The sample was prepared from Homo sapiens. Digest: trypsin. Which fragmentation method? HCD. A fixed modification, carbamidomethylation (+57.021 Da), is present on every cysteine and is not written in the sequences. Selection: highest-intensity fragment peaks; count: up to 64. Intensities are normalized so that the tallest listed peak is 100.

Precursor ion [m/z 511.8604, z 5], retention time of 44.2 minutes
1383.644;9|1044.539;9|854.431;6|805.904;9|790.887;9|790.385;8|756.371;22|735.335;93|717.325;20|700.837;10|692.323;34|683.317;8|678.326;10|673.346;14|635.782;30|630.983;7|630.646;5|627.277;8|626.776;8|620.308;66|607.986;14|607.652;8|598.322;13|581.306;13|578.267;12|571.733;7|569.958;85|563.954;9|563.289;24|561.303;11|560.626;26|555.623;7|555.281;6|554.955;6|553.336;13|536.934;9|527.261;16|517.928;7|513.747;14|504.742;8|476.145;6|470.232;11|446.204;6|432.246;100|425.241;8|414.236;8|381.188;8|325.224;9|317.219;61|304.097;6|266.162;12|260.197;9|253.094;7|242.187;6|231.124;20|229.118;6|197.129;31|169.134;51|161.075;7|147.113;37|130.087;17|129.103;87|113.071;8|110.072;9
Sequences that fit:
1. KHDSIKDDSEDLKPVIDGMDGIK	0.99
Modifications: none
Elemental formula: C108H179N29O40S
Theoretical neutral mass: 2554.2585 Da
Explained intensity: 80%
Bond coverage: 18 of 22
Protein match: Protein kinase C zeta type (PRKCZ, Q05513)
Residues: 220-242
Peak annotations: {"y(4)": 432.25, "y(7)": 735.34, "y(1)-H2O": 129.10, "b(15)+++": 569.96, "y(6)": 620.31, "y(3)": 317.22, "int PV-CO": 169.13, "y(1)": 147.11, "b(12)++": 692.32, "int PV": 197.13, "b(11)++": 635.78, "y(5)": 563.29, "b(13)++": 756.37, "y(7)-H2O": 717.33, "y(1)-NH3": 130.09, "b(9)++": 513.75, "b(16)+++ isotope": 607.99, "b(5)": 581.31, "b(2)": 266.16, "b(10)++": 578.27, "b(8)++": 470.23, "b(14)+++": 536.93, "int KPV": 325.22, "y(10)": 1044.54, "b(12)": 1383.64, "imm(H)": 110.07, "y(2)": 260.20, "int PVID": 425.24, "b(9)-H2O++": 504.74, "b(16)+++": 607.65, "b(12)-H2O++": 683.32, "b(3)": 381.19, "y(4)-H2O": 414.24, "b(11)-H2O++ isotope": 627.28, "b(11)-H2O++": 626.78, "int HD": 253.09, "int DGM": 304.10, "int DL": 229.12, "y(2)-H2O": 242.19, "b(15)++": 854.43}